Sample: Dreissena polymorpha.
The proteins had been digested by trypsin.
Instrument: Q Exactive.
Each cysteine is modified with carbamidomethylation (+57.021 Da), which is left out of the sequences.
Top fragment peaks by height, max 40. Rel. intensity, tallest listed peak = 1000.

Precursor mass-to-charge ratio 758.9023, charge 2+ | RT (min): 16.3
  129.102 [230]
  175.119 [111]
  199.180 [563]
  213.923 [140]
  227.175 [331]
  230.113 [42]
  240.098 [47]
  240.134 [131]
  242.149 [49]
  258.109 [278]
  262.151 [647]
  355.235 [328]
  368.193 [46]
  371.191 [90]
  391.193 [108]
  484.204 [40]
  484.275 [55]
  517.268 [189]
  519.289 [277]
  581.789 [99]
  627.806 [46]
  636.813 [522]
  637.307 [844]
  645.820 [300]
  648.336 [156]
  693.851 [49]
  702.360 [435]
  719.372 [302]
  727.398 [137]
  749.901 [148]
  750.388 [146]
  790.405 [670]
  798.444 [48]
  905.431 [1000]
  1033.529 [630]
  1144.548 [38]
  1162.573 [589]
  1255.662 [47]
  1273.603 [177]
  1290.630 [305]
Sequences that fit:
  LLQEKDAAEKESR, very high, 99%
Mods: none; Bonds covered: 12 of 12; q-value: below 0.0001; Stretches of unproven order: none
Explained peaks:
* 175.12 = y1
* 199.18 = a2
* 227.18 = b2
* 230.11 = internal QE-CO
* 240.10 = internal QE-H2O
* 242.15 = internal LQ
* 258.11 = internal QE
* 262.15 = y2
* 355.24 = b3
* 371.19 = internal LQE
* 391.19 = y3
* 484.28 = b4
* 517.27 = y9++
* 519.29 = y4
* 581.79 = y10++
* 636.81 = y11-H2O++
* 637.31 = y11-NH3++
* 645.82 = y11++
* 648.34 = y5
* 693.85 = y12-NH3++
* 702.36 = y12++
* 719.37 = y6
* 727.40 = b6
* 749.90 = prec-H2O++
* 750.39 = prec-NH3++
* 790.41 = y7
* 798.44 = b7
* 905.43 = y8
* 1033.53 = y9
* 1162.57 = y10
* 1255.66 = b11
* 1273.60 = y11-NH3
* 1290.63 = y11